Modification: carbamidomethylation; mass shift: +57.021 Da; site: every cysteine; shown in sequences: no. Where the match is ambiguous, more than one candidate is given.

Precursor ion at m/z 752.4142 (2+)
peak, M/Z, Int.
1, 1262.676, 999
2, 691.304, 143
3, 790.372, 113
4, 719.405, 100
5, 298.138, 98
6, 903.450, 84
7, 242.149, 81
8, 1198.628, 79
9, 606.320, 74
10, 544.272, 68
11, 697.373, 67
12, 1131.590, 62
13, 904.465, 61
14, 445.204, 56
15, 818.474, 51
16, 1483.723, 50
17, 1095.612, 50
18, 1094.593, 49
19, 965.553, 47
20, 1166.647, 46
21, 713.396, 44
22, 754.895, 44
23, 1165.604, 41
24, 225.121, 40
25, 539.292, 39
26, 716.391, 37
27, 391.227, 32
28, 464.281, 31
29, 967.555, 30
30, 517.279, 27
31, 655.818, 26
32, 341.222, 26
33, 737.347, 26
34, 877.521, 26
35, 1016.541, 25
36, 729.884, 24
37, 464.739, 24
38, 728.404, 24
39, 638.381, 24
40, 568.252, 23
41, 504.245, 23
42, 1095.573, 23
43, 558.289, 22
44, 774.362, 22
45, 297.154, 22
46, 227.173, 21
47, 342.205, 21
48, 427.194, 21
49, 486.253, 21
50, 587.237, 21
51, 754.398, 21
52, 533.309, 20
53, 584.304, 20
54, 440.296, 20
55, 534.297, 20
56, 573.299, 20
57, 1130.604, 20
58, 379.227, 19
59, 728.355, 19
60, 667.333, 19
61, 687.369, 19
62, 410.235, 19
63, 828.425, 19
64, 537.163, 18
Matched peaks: {"391.23": "y_3+", "606.32": "y_6+", "719.41": "y_7+", "818.47": "y_8+", "965.55": "y_9+", "1094.59": "y_10+", "1165.60": "y_11+", "1262.68": "y_12+", "242.15": "b_2+", "410.24": "b_4+", "539.29": "b_5+", "517.28": "y_5-H2O+", "687.37": "y_13-NH3++", "225.12": "b_2-NH3+", "1095.57": "b_11-H2O+", "297.15": "int. QPA", "298.14": "int. PAE", "445.20": "int. PAEF", "544.27": "int. PAEFV"}
Plausible peptides:
#1 LQPAEFVLAGSPFK, 99%
Modifications: none
Calculated mass: 1502.8133 Da
Precursor mass error: +0.4 ppm
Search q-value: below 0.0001
From protein: AsmA protein (SAMN05444388_104405, A0A1M5N355)
Protein's organism: Flavobacterium johnsoniae
Measured neutral mass: 1502.814 Da
Order not fixed by the main ion series: L1-Q2, A9-S11, P12-K14
Probable second peptide in the scan: LAGMNLLVEDWGGK [z=2] - y_6+ 691.30, b_7+ 713.40, y_7+ 790.37, y_8+ 903.45, y_9+ 1016.54

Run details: Organism(s): Flavobacterium johnsoniae. The sample: medium: CYE medium. The digesting enzyme was trypsin. Spectra were acquired on timsTOF Pro.